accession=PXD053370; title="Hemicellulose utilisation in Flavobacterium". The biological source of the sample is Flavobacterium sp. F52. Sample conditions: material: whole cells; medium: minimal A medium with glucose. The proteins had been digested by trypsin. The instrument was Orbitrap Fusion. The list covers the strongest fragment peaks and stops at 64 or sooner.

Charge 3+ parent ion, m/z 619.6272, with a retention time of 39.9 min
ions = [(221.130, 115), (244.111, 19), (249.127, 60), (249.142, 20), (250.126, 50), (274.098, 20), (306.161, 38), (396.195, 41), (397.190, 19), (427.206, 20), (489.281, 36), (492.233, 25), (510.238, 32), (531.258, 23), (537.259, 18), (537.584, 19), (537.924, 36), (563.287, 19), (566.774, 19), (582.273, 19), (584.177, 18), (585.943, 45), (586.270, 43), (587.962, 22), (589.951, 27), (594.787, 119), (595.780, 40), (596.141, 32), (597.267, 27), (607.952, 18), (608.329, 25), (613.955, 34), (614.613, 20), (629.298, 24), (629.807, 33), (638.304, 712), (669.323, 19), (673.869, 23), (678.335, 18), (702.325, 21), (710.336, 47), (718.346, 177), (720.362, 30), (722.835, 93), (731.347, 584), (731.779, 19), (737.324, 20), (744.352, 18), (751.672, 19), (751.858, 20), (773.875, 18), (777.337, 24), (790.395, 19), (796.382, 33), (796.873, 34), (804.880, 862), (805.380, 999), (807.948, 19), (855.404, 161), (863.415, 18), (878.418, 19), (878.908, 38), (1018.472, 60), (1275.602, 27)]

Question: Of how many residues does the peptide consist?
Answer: The peptide is 15 residues long.

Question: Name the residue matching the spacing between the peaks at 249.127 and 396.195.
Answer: Delta = 147.068; match: phenylalanine (F) (residue mass 147.068).

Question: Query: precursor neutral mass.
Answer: 1855.860 Da, the result of (m/z minus 1.00728) times 3.

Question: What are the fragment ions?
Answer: {"221.130": "a2", "249.127": "b2", "396.195": "b3", "489.281": "y4", "582.273": "b4", "585.943": "y14+++", "586.270": "y10-NH3++", "594.787": "y10++", "613.955": "parent-NH3+++", "629.298": "y11-H2O++", "638.304": "y11++", "718.346": "y6", "722.835": "y12-NH3++", "731.347": "y12++", "796.382": "y13-NH3++", "804.880": "y13++", "805.380": "y13++ isotope", "855.404": "y7", "878.418": "y14++", "1018.472": "y8", "1275.602": "y11"}

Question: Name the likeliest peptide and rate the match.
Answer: TFFWSGLYHNDLNSR (0.99)